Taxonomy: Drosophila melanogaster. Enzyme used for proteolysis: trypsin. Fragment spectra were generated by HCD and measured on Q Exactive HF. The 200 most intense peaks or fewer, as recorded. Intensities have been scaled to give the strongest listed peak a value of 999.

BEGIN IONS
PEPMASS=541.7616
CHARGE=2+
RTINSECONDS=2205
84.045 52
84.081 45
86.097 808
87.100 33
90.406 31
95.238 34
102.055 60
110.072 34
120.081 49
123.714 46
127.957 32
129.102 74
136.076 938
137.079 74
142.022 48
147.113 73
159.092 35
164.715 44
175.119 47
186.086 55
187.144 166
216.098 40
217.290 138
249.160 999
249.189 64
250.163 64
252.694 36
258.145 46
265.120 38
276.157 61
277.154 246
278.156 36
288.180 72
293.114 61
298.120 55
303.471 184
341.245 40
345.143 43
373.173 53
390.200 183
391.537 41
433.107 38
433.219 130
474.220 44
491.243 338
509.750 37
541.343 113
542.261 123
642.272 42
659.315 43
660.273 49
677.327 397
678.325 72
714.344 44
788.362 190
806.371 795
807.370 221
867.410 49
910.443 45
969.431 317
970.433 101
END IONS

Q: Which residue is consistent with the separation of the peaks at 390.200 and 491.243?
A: The separation is 101.043, consistent with threonine (T) at residue mass 101.048.

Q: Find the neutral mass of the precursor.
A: The m/z less the proton mass (1.00728), all multiplied by 2, is 1081.509 Da.

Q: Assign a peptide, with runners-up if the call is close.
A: LYEWTNEK
Estimated confidence: 99%

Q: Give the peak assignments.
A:
y1	147.113
y2	276.157
y3	390.200
y4	491.243
y5	677.327
y6	806.371
y7	969.431
b2	277.154
y1-H2O	129.102
y2-H2O	258.145
y3-NH3	373.173
y4-NH3	474.220
y5-H2O	659.315
y6-H2O	788.362
a2	249.160
TN internal	216.098
YE-CO internal	265.120
YE internal	293.114
TNE internal	345.143
imm(E-H2O)	84.045
imm(K-NH3)	84.081
imm(L/I)	86.097
imm(E)	102.055
imm(Y)	136.076
imm(W)	159.092
imm(L/I) iso1	87.100
imm(Y) iso1	137.079
a2 iso1	250.163
b2 iso1	278.156
y5 iso1	678.325
y6 iso1	807.370
y7 iso1	970.433

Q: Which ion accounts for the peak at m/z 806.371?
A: mz=806.371; ion=y6; description=the last 6 residues (EWTNEK), charge 1+

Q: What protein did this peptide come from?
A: DNA damage-binding protein 1 (pic, Q9XYZ5), residues 891 to 898.